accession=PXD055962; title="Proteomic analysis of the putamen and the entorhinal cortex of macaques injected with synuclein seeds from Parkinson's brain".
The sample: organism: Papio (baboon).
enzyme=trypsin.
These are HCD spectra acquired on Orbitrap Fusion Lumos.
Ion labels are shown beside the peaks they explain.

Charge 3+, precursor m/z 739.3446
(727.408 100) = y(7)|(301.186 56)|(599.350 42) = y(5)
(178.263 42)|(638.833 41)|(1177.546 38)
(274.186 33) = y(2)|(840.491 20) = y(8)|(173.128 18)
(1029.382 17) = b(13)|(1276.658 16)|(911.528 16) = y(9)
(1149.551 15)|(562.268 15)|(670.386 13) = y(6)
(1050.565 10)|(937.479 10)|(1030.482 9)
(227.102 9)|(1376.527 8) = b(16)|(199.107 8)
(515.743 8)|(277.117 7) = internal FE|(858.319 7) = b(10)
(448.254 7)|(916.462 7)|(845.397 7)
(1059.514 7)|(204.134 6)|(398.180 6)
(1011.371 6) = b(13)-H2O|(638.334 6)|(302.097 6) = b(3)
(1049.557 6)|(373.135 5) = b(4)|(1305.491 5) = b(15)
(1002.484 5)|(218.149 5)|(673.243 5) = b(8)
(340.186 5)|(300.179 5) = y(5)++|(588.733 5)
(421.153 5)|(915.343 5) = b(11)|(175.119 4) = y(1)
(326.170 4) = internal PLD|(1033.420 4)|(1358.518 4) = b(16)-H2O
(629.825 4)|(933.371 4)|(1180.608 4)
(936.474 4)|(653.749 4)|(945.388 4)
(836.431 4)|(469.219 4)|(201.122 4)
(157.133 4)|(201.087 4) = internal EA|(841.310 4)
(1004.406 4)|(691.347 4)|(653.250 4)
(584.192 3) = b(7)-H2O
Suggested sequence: DGEAGGDAGQGGGFEALGAPLDVR (confidence 0.99)
Bonds covered: 13 of 23
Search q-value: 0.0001
Source protein: Kelch repeat and BTB domain containing 11 (KBTBD11, A0A2I3MDD5)
Order not shown by the fragments: D1-E3, G5-A8, G9-Q10, F14-E15, P20-D22